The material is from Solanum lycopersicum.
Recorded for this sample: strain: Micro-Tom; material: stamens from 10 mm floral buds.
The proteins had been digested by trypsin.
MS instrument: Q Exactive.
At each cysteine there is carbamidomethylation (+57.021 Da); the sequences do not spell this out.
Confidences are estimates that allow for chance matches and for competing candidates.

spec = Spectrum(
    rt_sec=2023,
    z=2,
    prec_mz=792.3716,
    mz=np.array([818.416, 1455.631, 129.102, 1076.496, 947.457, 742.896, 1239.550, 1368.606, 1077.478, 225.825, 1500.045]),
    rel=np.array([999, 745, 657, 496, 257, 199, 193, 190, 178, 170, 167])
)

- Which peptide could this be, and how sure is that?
  KSEYEEPTPQYGR
Est. probability: 99%

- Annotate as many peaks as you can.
  818.42 y7
947.46 y8
1076.50 y9
1239.55 y10
1368.61 y11
1455.63 y12

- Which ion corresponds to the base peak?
  m/z 818.416 corresponds to y7, i.e. the last 7 residues (PTPQYGR), charge 1+.

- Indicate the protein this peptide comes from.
  Uncharacterized protein (A0A3Q7FB67), residues 218 to 230.

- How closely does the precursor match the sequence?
  Computed m/z 792.3705, giving +1.4 ppm error.

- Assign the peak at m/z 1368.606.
  m/z 1368.606 is assigned as y11, that is, the last 11 residues (EYEEPTPQYGR), charge 1+.